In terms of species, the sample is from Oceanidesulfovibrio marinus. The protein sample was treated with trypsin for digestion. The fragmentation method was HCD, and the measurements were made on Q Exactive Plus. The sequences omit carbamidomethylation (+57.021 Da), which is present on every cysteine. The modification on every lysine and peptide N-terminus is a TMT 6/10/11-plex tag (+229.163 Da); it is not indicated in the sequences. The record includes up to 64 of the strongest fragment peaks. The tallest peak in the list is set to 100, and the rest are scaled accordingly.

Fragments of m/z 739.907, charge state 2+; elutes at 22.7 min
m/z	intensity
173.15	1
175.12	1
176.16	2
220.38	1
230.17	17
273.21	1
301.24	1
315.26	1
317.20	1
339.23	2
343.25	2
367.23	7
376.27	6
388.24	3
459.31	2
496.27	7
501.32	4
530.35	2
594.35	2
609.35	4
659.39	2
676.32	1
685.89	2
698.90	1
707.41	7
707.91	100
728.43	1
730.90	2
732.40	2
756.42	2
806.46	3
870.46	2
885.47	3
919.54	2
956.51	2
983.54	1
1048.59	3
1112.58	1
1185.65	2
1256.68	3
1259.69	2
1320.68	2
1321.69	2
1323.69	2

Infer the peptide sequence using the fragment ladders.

The neutral mass of the precursor (m/z 739.907, 2+) is 1477.799 Da.

From the C-terminus, the y series, with water plus one proton (19.018) as its origin:
y1 376.27: +357.25 = K(+229.16)
y3 594.35: +218.08 = a gap, perhaps A + M(+15.99), or M + S
y5 870.46: +276.11 = a gap, perhaps E + F
y6 983.54: +113.08 = L/I
y7 1112.58: +129.04 = E
MH+ exceeds the last y ion by 366.23, corresponding to H with the terminal +229.16

b series, N-terminal end first, starting from the mass of a proton (1.007):
b1 367.23: +366.22 = H with the terminal +229.16
b2 496.27: +129.04 = E
b3 609.35: +113.08 = L/I
b4 756.42: +147.07 = F
b5 885.47: +129.05 = E
b6 956.51: +71.04 = A
MH+ minus water minus the last b ion: 504.29 = a gap, perhaps K(+229.16) + M(+15.99)

b 956.51 plus y 376.27 differs from the neutral mass plus two protons by 147.03 = M(+15.99)

The sequence assigned to this spectrum is HEIFEAM[+15.9949]K, and its computed mass is 1477.800 Da. The steps do not tell L from I, so the letters chosen there are not shown by the ladders.

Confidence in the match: high, 99%
Assigned peaks: 230.17 = whole tag, 339.23 = a1, 367.23 = b1, 376.27 = y1, 459.31 = y2-CH4SO, 496.27 = b2, 530.35 = y3-CH4SO, 594.35 = y3, 609.35 = b3, 659.39 = y4-CH4SO, 707.91 = p-CH4SO++, 728.43 = a4, 730.90 = p-H2O++, 756.42 = b4, 806.46 = y5-CH4SO, 870.46 = y5, 885.47 = b5, 919.54 = y6-CH4SO, 956.51 = b6, 983.54 = y6, 1048.59 = y7-CH4SO, 1112.58 = y7